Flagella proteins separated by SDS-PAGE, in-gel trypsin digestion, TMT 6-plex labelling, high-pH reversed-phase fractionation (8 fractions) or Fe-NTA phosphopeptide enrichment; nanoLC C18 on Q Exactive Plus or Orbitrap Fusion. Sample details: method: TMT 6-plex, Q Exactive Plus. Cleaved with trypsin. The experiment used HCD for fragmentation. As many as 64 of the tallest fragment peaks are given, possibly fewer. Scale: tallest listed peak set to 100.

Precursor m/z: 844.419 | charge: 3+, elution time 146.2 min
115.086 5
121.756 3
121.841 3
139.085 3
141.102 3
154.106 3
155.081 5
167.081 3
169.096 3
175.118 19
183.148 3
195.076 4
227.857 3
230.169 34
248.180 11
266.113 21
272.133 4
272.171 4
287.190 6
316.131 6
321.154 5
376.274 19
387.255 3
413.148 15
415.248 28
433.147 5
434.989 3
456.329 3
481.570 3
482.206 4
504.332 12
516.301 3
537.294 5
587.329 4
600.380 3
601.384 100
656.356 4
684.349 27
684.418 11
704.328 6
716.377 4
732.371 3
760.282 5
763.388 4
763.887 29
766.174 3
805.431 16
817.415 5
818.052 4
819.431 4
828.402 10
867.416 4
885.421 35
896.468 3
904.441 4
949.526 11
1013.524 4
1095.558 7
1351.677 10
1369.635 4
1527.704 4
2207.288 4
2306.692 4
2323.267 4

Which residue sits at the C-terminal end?
Lysine, symbol K.

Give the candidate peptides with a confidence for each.
* [+229.1629]-GQPGDGSGPLQQPS[+79.9663]PAM[+15.9949]PGAK[+229.1629] - 99%

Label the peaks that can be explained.
internal PA-CO at 141.102 | internal PG at 155.081 | internal PA at 169.096 | intact tag at 230.169 | b1 at 287.190 | internal PAM[+15.9949] at 316.131 | y1 at 376.274 | a2 at 387.255 | b2 at 415.248 | internal PS[+79.9663]PA at 433.147 | y3 at 504.332 | y4 at 601.384 | a5 at 656.356 | b5 at 684.349 | y5-CH4SO at 684.418 | b7 at 828.402 | b8-H2O at 867.416 | b8 at 885.421 | b10 at 1095.558 | b12 at 1351.677